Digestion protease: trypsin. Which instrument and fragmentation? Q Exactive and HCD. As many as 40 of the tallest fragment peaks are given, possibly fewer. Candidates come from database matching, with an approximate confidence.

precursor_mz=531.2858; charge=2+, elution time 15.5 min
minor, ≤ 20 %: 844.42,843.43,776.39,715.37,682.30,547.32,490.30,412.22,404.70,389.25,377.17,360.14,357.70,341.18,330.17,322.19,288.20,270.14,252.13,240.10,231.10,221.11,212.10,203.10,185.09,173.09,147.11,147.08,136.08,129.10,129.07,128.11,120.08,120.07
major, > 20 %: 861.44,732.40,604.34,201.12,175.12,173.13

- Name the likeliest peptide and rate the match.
  SIEQGGTTLR
Chance of being right: 99%

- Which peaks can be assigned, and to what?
  173.13 → a2
604.34 → y6
861.44 → y8
732.40 → y7
201.12 → b2
175.12 → y1
203.10 → int(TT)
715.37 → y7-NH3
547.32 → y5
389.25 → y3
843.43 → y8-H2O
357.70 → y7-H2O²⁺
288.20 → y2
185.09 → int(TT-H2O)
490.30 → y4
844.42 → y8-NH3
330.17 → b3